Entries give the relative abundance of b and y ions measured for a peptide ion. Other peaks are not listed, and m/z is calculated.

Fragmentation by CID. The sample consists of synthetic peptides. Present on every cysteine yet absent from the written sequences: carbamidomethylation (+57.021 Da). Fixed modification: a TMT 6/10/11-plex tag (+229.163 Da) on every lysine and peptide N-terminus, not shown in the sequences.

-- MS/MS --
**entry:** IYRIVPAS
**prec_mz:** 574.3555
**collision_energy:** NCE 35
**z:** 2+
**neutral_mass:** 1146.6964
m/z	Abundance	label
274.140	35.0	y3
343.254	14.0	b1
373.208	7.0	y4
388.255	24.0	b4^2
437.789	100.0	b5^2
486.292	36.0	y5
506.318	7.0	b2
521.834	57.0	b7^2
642.393	2.0	y6
662.419	7.0	b3
775.503	8.0	b4
805.457	26.0	y7
874.571	46.0	b5
971.624	1.0	b6
1042.661	1.0	b7

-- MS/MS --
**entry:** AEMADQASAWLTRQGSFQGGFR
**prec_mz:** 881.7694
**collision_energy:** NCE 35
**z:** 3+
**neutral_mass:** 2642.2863
m/z	Abundance	label
301.207	5.6	b1
430.250	8.5	b2
436.230	5.6	y4
492.238	1.4	y9^2
561.290	11.3	b3
564.289	4.2	y5
570.289	1.4	y10^2
620.813	2.8	y11^2
632.328	7.0	b4
677.355	8.5	y12^2
711.357	4.2	y6
747.354	43.7	b5
770.394	9.9	y13^2
798.389	9.9	y7
805.913	4.2	y14^2
830.919	19.7	b13^2
849.429	22.5	y15^2
855.411	16.9	y8
875.413	4.2	b6
894.949	4.2	b14^2
923.459	7.0	b15^2
946.450	7.0	b7
948.977	100.0	y17^2
966.975	4.2	b16^2
983.469	9.9	y9
1006.490	7.0	y18^2
1033.482	11.3	b8
1040.510	7.0	b17^2
1042.009	8.5	y19^2
1104.519	21.1	b9
1107.529	25.3	y20^2
1133.050	5.6	b19^2
1139.570	2.8	y10
1161.560	8.5	b20^2
1172.050	12.7	y21^2
1235.095	25.3	b21^2
1290.599	2.8	b10
1403.683	2.8	b11
1539.781	1.4	y13

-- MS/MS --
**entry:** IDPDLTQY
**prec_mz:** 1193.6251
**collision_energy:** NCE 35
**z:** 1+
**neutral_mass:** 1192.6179
m/z	Abundance	label
343.254	4.0	b1
411.187	1.0	y3
458.281	100.0	b2
524.271	2.0	y4
555.334	3.0	b3
670.361	51.0	b4
736.351	8.0	y6
783.445	15.0	b5
851.378	2.0	y7
884.493	11.0	b6
1012.551	12.0	b7

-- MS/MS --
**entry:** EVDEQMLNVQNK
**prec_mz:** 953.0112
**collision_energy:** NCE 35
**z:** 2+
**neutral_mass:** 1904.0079
m/z	Abundance	label
359.213	22.0	b1
376.276	15.0	y1
458.281	14.0	b2
472.790	1.0	y6^2
490.319	21.0	y2
573.308	100.0	b3
602.339	4.0	y8^2
618.377	36.0	y3
702.351	29.0	b4
717.446	26.0	y4
830.409	46.0	b5
831.489	60.0	y5
961.450	32.0	b6
1074.534	36.0	b7
1075.613	40.0	y7
1188.577	33.0	b8
1203.672	21.0	y8
1287.645	30.0	b9
1332.714	59.0	y9
1415.704	14.0	b10
1447.741	17.0	y10
1529.747	10.0	b11
1546.810	12.0	y11

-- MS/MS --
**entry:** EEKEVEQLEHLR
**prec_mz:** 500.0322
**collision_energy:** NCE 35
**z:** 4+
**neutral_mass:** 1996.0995
m/z	Abundance	label
175.119	4.0	y1
213.135	6.0	y3^2
277.656	1.0	y4^2
288.203	9.0	y2
334.198	5.0	y5^2
359.213	2.0	b1
398.227	4.0	y6^2
423.260	15.0	b3^2
425.262	36.0	y3
462.749	2.0	y7^2
487.782	55.0	b4^2
488.255	27.0	b2
512.283	2.0	y8^2
537.316	53.0	b5^2
546.972	1.0	y11^3
554.305	48.0	y4
570.642	10.0	b10^3
601.837	100.0	b6^2
608.337	4.0	b11^3
665.866	100.0	b7^2
667.389	34.0	y5
722.408	21.0	b8^2
786.930	11.0	b9^2
795.447	7.0	y6
924.490	2.0	y7

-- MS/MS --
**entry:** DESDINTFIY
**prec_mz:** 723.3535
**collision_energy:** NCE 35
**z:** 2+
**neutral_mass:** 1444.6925
m/z	Abundance	label
295.165	33.3	y2
657.324	8.3	y5
789.383	16.7	b5
903.426	8.3	b6
1004.473	25.0	b7
1151.542	100.0	b8

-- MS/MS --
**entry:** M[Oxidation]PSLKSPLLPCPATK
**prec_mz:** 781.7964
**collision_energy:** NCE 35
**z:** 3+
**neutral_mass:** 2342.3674
m/z	Abundance	label
376.276	8.3	y1
451.752	8.3	y6^2
645.413	33.3	y4
664.904	33.3	b8^2
721.446	100.0	b9^2
769.973	8.3	b10^2
835.507	8.3	y11^2
849.988	8.3	b11^2
902.497	83.3	y6
984.092	50.0	y14^2
1015.581	8.3	y7

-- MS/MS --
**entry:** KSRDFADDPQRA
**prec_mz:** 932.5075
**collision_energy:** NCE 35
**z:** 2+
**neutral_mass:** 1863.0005
m/z	Abundance	label
471.267	100.0	y4
586.294	26.0	y5
587.428	7.0	b1
639.864	2.0	b7^2
697.377	5.0	b8^2
830.561	3.0	b3
887.984	11.0	b11^2
919.427	8.0	y8
945.588	15.0	b4
1034.454	2.0	y9
1163.694	1.0	b6
1277.587	5.0	y11
1278.721	61.0	b7
1393.748	98.0	b8

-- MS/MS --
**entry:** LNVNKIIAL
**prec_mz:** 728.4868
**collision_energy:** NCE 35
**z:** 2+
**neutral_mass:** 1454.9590
m/z	Abundance	label
343.254	6.0	b1
429.307	1.0	y4
457.297	6.0	b2
500.342	4.0	y7^2
514.337	26.0	b5^2
556.366	16.0	b3
557.363	8.0	y8^2
570.879	47.0	b6^2
627.421	100.0	b7^2
662.939	55.0	b8^2
670.409	5.0	b4
786.565	2.0	y5
900.608	6.0	y6
999.676	3.0	y7
1027.666	1.0	b5
1113.719	9.0	y8

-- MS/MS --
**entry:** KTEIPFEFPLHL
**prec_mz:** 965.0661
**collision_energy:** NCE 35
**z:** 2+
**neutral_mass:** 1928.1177
m/z	Abundance	label
269.161	1.0	y2
382.245	1.0	y3
451.742	1.0	y7^2
479.298	19.0	y4
587.428	18.0	b1
621.332	2.0	y10^2
626.366	24.0	y5
652.387	33.0	b7^2
671.856	1.0	y11^2
688.476	4.0	b2
725.921	49.0	b8^2
755.409	4.0	y6
774.447	28.0	b9^2
817.518	32.0	b3
830.989	65.0	b10^2
899.519	100.0	b11^2
902.477	10.0	y7
930.602	57.0	b4
999.530	21.0	y8
1027.655	2.0	b5
1112.614	6.0	y9
1174.724	12.0	b6
1241.656	1.0	y10
1303.766	46.0	b7
1342.704	3.0	y11
1450.835	66.0	b8
1547.887	1.0	b9
1660.971	24.0	b10